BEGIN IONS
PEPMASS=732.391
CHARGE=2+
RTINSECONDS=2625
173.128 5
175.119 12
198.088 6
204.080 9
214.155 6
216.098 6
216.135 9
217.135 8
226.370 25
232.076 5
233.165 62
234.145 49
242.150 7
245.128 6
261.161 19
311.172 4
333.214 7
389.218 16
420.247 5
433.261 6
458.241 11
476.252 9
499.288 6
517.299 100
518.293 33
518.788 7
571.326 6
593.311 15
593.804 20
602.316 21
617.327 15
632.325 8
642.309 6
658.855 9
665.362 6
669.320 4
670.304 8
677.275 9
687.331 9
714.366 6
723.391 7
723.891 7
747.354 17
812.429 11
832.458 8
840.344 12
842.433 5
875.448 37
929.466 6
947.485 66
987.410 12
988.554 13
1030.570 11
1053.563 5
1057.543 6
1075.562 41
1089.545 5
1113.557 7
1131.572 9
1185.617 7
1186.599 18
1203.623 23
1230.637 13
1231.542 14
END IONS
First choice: FIQSLKDDPSVSK [firm, 99%]
Calculated mass: 1462.7668 Da | Explained intensity: 71% | Bond coverage: 11 of 12 | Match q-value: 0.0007 | Source protein: Immunoglobulin G-binding protein A (spa, P38507) | Location: 299-311 | Peptide ends: one end was not made by the enzyme | Order not shown by the fragments: S12-K13
Matched peaks:
y2	234.145
y3	333.214
y4	420.247
y5	517.299
y6	632.325
y7	747.354
y8	875.448
y10	1075.562
y11	1203.623
y11^2+	602.316
y12^2+	658.855
b2	261.161
b3	389.218
b4	476.252
b7	832.458
b8	947.485
b10	1131.572
b11	1230.637
y2-18	216.135
y5-18	499.288
y11-18	1185.617
y11-17	1186.599
y11-18^2+	593.311
y11-17^2+	593.804
b4-18	458.241
b5-18	571.326
b8-18	929.466
b10-18	1113.557
a2	233.165
precursor-18^2+	723.391
internal QS-18	198.088
internal IQ-28	214.155
internal QS	216.098
internal IQ	242.150
precursor-18^2+ 13C	723.891

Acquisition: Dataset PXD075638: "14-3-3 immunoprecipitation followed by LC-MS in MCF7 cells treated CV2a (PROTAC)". Sample origin: Homo sapiens. Proteins were proteolysed with trypsin. Instrument and fragmentation method: Orbitrap Exploris 480, HCD.